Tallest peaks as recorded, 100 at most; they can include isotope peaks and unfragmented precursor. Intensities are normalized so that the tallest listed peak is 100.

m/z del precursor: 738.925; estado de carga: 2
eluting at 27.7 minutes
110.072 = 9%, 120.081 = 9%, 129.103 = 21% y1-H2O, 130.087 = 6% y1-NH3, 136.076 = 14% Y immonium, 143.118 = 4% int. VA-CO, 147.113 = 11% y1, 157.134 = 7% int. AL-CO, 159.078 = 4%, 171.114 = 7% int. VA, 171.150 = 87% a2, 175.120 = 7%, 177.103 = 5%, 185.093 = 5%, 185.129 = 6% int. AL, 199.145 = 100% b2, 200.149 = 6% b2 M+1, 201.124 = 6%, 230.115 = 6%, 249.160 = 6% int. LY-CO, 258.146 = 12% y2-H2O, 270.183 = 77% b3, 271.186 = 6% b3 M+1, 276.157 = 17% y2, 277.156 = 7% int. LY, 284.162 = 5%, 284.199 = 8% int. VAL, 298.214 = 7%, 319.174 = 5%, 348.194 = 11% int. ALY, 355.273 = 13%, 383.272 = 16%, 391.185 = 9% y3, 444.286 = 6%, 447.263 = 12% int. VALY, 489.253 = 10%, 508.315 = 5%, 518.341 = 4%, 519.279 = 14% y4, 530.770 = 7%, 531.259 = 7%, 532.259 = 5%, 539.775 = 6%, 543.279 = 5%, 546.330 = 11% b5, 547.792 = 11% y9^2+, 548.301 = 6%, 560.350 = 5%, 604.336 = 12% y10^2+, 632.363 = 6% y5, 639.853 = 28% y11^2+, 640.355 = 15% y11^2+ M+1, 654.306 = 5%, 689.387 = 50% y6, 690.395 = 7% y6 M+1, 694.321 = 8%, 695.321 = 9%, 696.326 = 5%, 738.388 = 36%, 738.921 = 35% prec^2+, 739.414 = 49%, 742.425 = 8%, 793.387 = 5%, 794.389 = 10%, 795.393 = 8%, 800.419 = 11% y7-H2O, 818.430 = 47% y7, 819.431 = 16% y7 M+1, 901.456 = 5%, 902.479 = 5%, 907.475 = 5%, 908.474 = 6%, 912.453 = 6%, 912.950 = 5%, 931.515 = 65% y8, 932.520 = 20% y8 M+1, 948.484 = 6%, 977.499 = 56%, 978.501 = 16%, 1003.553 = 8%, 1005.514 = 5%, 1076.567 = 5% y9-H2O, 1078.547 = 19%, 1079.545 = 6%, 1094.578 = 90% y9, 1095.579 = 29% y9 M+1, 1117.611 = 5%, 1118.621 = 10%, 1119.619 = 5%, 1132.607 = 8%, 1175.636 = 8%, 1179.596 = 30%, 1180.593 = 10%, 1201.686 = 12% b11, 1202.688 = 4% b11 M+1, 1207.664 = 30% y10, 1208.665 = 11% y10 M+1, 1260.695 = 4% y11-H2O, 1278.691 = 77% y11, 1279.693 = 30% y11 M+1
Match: VVALYIEGLKDEK
Match probability: 0.99
Modifications: none; Formula: C68H113N15O21; Theoretical neutral mass: 1475.8235 Da; Bond coverage: 11 of 12; Protein match: acetate--CoA ligase (ADP-forming) (acd, Q6M0L7); Position in protein: 208-220; Order not fixed by the main ion series: none
Another precursor seems to contribute: TGAAGPLLVYPDSGR [z=2] - b2 159.078, y1 175.120, b3 230.115, y3 319.174, y5 531.259, y6 694.321, y7 793.387

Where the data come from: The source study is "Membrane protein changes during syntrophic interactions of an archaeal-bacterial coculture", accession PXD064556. The study's record names Nitratidesulfovibrio vulgaris str. Hildenborough and Methanococcus maripaludis S2. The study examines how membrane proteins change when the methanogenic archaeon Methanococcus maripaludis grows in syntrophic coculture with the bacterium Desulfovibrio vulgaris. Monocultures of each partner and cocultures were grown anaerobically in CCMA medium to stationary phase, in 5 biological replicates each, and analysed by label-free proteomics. Sample details: material: whole cells; medium: CCMA medium, anaerobic, 37 °C; time: stationary phase. Protease used: trypsin. Instrument = Orbitrap Exploris 480; fragmentation = HCD.